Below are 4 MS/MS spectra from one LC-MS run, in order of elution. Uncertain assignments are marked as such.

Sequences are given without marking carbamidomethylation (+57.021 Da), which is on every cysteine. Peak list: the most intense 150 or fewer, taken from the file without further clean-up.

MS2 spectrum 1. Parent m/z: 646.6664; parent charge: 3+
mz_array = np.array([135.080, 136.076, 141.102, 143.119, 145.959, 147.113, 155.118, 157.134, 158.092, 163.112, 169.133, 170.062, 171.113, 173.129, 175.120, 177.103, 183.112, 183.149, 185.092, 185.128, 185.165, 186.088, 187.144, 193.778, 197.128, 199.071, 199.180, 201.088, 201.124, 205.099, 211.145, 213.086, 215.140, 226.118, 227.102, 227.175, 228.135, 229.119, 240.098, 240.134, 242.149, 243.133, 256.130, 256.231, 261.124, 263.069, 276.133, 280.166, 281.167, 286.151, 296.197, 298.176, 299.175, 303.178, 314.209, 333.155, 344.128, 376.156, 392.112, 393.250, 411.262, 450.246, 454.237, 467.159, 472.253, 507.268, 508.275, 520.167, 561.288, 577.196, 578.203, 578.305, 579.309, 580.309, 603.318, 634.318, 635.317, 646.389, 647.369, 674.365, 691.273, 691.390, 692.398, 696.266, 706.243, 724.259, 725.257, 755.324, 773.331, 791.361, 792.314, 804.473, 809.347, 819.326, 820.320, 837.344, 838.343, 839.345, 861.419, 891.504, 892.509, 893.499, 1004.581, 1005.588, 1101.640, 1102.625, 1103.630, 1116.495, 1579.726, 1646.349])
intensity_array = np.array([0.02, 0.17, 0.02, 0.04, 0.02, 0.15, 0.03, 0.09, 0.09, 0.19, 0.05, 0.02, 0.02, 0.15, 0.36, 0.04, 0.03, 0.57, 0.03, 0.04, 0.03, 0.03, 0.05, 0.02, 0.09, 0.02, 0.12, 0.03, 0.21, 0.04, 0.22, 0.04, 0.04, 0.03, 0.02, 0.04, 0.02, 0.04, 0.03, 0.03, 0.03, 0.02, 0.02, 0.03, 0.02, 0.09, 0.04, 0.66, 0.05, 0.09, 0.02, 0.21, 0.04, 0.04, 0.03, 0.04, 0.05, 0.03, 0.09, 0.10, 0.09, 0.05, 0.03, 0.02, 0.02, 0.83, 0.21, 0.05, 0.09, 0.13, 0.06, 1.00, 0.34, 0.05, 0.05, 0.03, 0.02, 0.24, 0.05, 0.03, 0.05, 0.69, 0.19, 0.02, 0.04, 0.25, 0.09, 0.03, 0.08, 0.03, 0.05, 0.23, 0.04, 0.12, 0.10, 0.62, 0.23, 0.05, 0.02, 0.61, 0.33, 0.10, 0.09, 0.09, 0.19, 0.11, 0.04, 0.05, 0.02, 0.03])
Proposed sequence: M(+15.99)DEQGFLPISLIAGFQR [confident, 99%]
PTMs: oxidation on M1; Elemental formula: C87H136N22O26S; Order not shown by the fragments: M1-D2
Labelled peaks:
* 175.120 = y1
* 303.178 = y2
* 450.246 = y3
* 507.268 = y4
* 578.305 = y5
* 691.390 = y6
* 804.473 = y7
* 891.504 = y8
* 1004.581 = y9
* 1101.640 = y10
* 263.069 = b2
* 392.112 = b3
* 520.167 = b4
* 577.196 = b5
* 724.259 = b6
* 837.344 = b7
* 158.092 = y1-NH3
* 286.151 = y2-NH3
* 674.365 = y6-NH3
* 199.071 = b2-CH4SO
* 706.243 = b6-H2O
* 819.326 = b7-H2O
* 1116.495 = b10-H2O
* 696.266 = a6
* 809.347 = a7
* 157.134 = int. IA-CO
* 173.129 = int. IS-CO
* 177.103 = int. GF-CO
* 183.112 = int. IS-H2O
* 183.149 = int. LP-CO
* 185.128 = int. IA
* 186.088 = int. QG
* 199.180 = int. LI-CO
* 201.124 = int. IS
* 205.099 = int. GF
* 211.145 = int. LP
* 227.175 = int. LI
* 242.149 = int. IAG
* 276.133 = int. FQ
* 280.166 = int. PIS-H2O
* 296.197 = int. ISL-H2O
* 298.176 = int. PIS
* 314.209 = int. ISL
* 333.155 = int. QGF
* 411.262 = int. LPIS
* 281.167 = int. PIS-H2O iso1
* 508.275 = y4 iso1
* 578.203 = b5 iso1
* 579.309 = y5 iso1
* 580.309 = y5 iso2
* 692.398 = y6 iso1
* 725.257 = b6 iso1
* 838.343 = b7 iso1
* 839.345 = b7 iso2
* 892.509 = y8 iso1
* 1005.588 = y9 iso1

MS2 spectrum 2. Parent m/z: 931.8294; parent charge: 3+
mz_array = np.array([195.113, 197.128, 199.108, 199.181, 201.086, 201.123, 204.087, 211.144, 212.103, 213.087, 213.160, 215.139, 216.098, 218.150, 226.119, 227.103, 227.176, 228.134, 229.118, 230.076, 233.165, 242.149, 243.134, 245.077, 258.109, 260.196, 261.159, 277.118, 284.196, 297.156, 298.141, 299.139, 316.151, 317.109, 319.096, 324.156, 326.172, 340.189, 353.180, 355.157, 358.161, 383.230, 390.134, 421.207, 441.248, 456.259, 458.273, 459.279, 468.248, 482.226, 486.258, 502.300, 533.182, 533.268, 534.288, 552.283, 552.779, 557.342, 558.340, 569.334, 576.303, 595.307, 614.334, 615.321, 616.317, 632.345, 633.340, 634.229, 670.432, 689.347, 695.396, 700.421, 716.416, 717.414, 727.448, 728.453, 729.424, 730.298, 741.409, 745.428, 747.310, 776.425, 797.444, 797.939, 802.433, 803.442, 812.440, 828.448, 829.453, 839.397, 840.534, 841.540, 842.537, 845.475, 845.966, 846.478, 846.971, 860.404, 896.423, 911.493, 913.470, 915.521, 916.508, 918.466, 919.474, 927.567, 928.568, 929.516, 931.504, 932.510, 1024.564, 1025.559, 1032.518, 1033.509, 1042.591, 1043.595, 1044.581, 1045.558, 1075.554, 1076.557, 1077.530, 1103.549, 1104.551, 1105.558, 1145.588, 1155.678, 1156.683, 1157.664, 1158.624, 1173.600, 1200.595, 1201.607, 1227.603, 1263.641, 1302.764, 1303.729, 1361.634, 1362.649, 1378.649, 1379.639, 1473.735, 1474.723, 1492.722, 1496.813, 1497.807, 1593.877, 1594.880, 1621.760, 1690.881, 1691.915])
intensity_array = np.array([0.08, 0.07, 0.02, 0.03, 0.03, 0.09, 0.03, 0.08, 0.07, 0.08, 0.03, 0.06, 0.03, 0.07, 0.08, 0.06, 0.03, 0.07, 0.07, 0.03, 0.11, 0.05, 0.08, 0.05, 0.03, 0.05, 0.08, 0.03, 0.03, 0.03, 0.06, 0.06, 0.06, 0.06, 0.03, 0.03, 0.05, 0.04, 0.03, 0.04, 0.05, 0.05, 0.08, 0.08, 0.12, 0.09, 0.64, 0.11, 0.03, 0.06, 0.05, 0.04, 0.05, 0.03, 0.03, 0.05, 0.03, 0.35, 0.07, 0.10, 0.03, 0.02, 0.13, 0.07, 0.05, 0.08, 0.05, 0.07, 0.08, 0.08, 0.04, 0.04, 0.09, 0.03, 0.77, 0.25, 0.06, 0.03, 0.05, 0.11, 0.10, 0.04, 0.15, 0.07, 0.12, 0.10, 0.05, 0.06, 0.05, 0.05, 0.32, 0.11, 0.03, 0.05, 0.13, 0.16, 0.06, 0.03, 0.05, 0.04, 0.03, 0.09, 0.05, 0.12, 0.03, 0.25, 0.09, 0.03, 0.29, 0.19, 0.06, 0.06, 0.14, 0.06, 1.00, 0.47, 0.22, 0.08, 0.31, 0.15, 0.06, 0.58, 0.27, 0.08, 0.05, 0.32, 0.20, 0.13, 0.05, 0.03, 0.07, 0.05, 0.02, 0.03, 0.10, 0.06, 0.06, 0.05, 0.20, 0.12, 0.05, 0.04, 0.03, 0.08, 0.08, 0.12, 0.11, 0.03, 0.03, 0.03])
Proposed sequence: FGLNTVLTTDNSDLFIN(+0.98)SIGIVPSVR [confident, 99%]
PTMs: deamidation on N17; Elemental formula: C125H201N31O41; Order not shown by the fragments: F1-T5, T9-S12, P23-R26
Labelled peaks:
* 458.273 = y4
* 557.342 = y5
* 670.432 = y6
* 727.448 = y7
* 840.534 = y8
* 927.567 = y9
* 1042.591 = y10
* 1155.678 = y11
* 1302.764 = y12
* 533.268 = b5
* 632.345 = b6
* 745.428 = b7
* 846.478 = b8
* 1263.641 = b12
* 1378.649 = b13
* 441.248 = y4-NH3
* 1025.559 = y10-NH3
* 569.334 = y11-H2O²⁺
* 614.334 = b6-H2O
* 615.321 = b6-NH3
* 929.516 = b9-H2O
* 1361.634 = b13-NH3
* 1473.735 = b14-H2O
* 1621.760 = b15-NH3
* 197.128 = int. VP
* 201.123 = int. TV
* 213.160 = int. VL
* 215.139 = int. LT
* 216.098 = int. NT
* 228.134 = int. LN
* 229.118 = int. DL
* 230.076 = int. DN
* 233.165 = int. LF-CO
* 261.159 = int. LF
* 284.196 = int. IGI
* 298.141 = int. SDL-H2O
* 316.151 = int. SDL
* 317.109 = int. DNS
* 383.230 = int. VPSV
* 459.279 = y4 iso1
* 558.340 = y5 iso1
* 728.453 = y7 iso1
* 841.540 = y8 iso1
* 842.537 = y8 iso2
* 928.568 = y9 iso1
* 1043.595 = y10 iso1
* 1156.683 = y11 iso1

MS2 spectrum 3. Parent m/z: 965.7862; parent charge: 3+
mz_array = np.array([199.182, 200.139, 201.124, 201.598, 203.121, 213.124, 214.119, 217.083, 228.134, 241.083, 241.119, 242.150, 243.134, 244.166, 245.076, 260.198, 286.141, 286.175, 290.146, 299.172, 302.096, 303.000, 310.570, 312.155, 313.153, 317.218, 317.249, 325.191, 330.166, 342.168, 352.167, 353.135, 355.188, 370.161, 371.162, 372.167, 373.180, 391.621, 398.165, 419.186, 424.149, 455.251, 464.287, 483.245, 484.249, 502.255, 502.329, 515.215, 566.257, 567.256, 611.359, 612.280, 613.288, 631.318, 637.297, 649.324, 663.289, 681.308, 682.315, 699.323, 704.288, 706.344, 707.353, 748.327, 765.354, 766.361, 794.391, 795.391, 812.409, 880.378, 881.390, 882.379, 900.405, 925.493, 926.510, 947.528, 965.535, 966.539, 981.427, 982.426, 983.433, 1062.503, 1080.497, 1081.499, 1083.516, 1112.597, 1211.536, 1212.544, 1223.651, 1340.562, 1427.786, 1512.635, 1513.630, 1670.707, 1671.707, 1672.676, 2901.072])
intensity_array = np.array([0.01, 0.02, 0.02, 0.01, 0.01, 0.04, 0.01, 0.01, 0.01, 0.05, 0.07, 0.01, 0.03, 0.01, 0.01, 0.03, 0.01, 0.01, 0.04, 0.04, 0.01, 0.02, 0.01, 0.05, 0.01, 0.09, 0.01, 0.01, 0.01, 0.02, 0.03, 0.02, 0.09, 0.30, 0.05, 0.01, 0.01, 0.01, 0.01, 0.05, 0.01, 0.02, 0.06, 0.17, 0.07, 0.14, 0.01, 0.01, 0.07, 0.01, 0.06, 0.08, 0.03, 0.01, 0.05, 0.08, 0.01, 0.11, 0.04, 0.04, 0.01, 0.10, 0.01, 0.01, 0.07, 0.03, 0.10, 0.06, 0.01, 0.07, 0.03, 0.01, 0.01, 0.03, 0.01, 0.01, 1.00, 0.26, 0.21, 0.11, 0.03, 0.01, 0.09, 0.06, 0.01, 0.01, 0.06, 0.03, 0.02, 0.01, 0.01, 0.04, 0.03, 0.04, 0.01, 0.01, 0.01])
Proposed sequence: LQELESLIAN(+0.98)LGTGDEMVTDQAFEDR [leaning, 70%]; or LQ(+0.98)ELESLIANLGTGDEMVTDQAFEDR [doubtful, 20%]
Labelled peaks, taking the likeliest candidate:
* 290.146 = y2
* 419.186 = y3
* 566.257 = y4
* 637.297 = y5
* 765.354 = y6
* 880.378 = y7
* 981.427 = y8
* 1080.497 = y9
* 1211.536 = y10
* 1340.562 = y11
* 1512.635 = y13
* 1670.707 = y15
* 242.150 = b2
* 926.510 = b8
* 1112.597 = b10
* 748.327 = y6-NH3
* 286.141 = int. N(+0.98)LG
* 302.096 = int. GDE
* 312.155 = int. LES-H2O
* 330.166 = int. LES
* 567.256 = y4 iso1
* 766.361 = y6 iso1
* 982.426 = y8 iso1
* 983.433 = y8 iso2
* 1081.499 = y9 iso1
* 1212.544 = y10 iso1
* 1513.630 = y13 iso1
* 1671.707 = y15 iso1

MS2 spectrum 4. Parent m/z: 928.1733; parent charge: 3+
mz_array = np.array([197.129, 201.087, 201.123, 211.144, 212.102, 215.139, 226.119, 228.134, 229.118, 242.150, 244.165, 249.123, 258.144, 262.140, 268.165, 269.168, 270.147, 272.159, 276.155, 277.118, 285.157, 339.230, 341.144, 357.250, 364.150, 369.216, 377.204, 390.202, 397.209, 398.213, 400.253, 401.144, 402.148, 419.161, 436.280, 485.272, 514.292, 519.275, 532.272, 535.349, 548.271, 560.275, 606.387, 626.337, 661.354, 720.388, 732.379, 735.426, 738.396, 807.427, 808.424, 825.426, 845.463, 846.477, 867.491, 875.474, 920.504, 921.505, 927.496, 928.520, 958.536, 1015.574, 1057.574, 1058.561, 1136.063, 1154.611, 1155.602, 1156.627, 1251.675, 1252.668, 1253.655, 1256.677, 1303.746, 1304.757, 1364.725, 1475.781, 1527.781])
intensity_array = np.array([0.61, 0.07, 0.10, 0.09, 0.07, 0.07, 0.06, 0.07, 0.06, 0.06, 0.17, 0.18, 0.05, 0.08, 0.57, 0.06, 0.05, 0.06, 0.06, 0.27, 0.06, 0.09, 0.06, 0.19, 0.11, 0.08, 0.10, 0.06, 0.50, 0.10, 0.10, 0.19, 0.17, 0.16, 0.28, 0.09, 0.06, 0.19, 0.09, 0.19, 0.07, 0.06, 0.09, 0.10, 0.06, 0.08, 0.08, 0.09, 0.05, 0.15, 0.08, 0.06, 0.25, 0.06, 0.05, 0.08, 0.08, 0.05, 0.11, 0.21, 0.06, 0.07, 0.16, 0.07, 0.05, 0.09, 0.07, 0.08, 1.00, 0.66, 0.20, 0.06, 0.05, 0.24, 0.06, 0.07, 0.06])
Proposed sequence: LLLPVAEYFSGVQ(+0.98)LPPHLSPFVTEK [leaning, 75%]; or LLLPVAEYFSGVQLPPHLSPFVTEK as its M+1 isotope [doubtful, 15%]
Labelled peaks, taking the likeliest candidate:
* 276.155 = y2
* 377.204 = y3
* 720.388 = y6
* 807.427 = y7
* 920.504 = y8
* 1057.574 = y9
* 1154.611 = y10
* 1251.675 = y11
* 626.337 = y11²⁺
* 258.144 = y2-H2O
* 1475.781 = y13-H2O
* 738.396 = y13-H2O²⁺
* 268.165 = int. PVA
* 364.150 = int. AEY
* 397.209 = int. PVAE
* 560.275 = int. PVAEY
* 269.168 = int. PVA iso1
* 398.213 = int. PVAE iso1
* 808.424 = y7 iso1
* 921.505 = y8 iso1
* 1252.668 = y11 iso1

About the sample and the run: The sample was obtained from Homo sapiens. Experimental condition: material: cell line; strain: COV318. Protease used: trypsin. MS2 fragmentation method: HCD.